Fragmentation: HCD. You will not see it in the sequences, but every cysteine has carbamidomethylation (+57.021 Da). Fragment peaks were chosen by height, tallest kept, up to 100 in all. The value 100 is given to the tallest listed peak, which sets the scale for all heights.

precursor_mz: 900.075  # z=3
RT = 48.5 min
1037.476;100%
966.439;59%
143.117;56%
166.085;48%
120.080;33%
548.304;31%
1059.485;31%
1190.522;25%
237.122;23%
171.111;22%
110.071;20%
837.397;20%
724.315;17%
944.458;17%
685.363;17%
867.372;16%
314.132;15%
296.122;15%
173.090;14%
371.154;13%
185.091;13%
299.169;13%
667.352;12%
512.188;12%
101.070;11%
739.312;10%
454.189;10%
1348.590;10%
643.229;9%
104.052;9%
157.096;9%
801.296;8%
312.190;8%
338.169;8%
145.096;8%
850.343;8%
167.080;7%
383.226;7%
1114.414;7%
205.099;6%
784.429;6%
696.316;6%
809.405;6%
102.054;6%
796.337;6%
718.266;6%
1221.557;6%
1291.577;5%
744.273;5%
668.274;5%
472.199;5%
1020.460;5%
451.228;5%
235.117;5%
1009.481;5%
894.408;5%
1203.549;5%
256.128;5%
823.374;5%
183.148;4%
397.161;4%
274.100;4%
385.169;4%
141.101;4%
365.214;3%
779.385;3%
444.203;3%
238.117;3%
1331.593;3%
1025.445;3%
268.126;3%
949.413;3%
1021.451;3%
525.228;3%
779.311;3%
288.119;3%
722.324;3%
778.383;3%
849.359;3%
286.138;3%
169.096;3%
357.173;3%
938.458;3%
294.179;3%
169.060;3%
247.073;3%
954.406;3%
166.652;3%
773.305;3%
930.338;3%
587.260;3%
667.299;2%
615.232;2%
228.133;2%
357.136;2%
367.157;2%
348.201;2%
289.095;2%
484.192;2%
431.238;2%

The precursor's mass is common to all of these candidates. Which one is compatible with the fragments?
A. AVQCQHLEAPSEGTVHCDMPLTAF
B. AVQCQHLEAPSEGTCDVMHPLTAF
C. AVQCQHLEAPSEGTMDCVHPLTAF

C fits best.

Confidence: 99%
Peak identities: [(166.085, "y1"), (237.122, "y2"), (338.169, "y3"), (548.304, "y5"), (685.363, "y6"), (784.429, "y7"), (944.458, "y8"), (1059.485, "y9"), (1190.522, "y10"), (1291.577, "y11"), (1348.590, "y12"), (171.111, "b2"), (299.169, "b3"), (587.260, "b5"), (724.315, "b6"), (837.397, "b7"), (966.439, "b8"), (1037.476, "b9"), (1221.557, "b11"), (667.352, "y6-H2O"), (949.413, "b8-NH3"), (1203.549, "b11-H2O"), (143.117, "a2"), (696.316, "a6"), (809.405, "a7"), (1009.481, "a9"), (141.101, "AP-CO internal"), (145.096, "TA-CO internal"), (157.096, "PS-CO internal"), (167.080, "PS-H2O internal"), (169.096, "AP internal"), (173.090, "TA internal"), (185.091, "PS internal"), (228.133, "VQ internal"), (235.117, "HP internal"), (238.117, "APS-H2O internal"), (247.073, "MD internal"), (256.128, "APS internal"), (274.100, "SEG internal"), (288.119, "EGT internal"), (289.095, "QC internal"), (294.179, "PLT-H2O internal"), (296.122, "PSE-H2O internal"), (312.190, "PLT internal"), (314.132, "PSE internal"), (348.201, "HPL internal"), (371.154, "PSEG internal"), (383.226, "PLTA internal"), (385.169, "EAPS internal"), (397.161, "CVH internal"), (451.228, "HLEA internal"), (472.199, "PSEGT internal"), (512.188, "DCVH internal"), (101.070, "immonium Q"), (102.054, "immonium E"), (104.052, "immonium M"), (110.071, "immonium H"), (120.080, "immonium F")]